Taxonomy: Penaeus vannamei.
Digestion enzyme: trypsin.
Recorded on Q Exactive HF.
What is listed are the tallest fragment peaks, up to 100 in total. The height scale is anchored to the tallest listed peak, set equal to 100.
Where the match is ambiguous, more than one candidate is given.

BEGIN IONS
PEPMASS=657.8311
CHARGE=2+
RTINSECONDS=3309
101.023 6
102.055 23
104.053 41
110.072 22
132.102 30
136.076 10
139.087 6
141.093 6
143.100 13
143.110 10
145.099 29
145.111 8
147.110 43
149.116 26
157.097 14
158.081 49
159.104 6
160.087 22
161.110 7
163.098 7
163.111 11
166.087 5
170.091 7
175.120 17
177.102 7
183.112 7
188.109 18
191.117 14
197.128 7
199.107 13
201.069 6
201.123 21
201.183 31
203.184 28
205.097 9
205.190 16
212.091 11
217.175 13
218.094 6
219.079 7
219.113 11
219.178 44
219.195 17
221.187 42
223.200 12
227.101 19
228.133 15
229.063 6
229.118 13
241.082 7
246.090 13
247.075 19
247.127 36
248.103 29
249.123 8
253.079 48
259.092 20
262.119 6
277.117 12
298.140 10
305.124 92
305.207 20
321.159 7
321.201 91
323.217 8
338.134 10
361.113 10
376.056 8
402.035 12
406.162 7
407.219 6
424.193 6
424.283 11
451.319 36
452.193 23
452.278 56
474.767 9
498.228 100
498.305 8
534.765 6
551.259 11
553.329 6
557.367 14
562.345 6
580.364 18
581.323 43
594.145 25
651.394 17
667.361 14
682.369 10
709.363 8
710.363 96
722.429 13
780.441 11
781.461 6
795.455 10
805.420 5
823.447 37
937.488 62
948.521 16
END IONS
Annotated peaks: {"y1+": 132.102, "y2+": 247.127, "b1+": 452.278, "b2+": 581.323, "b3+": 710.363, "b4+": 823.447, "b5+": 937.488, "y2-H2O+": 229.118, "a1+": 424.283, "a2+": 553.329, "a3+": 682.369, "a4+": 795.455, "internal-NMD": 361.113, "imm E": 102.055, "imm M": 104.053}
Peptide candidates:
1. (itraq8)-FEELNMDL (confidence 99%)
Modified residues: an iTRAQ 8-plex tag on the N-terminus
Elemental formula: C51[13C]7H91N12[15N]O19S
Calculated monoisotopic mass: 1313.6480 Da
Precursor error: -0.3 ppm
Matched intensity: 24%
Bonds covered: 7 of 7
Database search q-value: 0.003
Neutral mass: 1313.648 Da
Peptide ends: one end was not made by the enzyme
Order taken from the database: none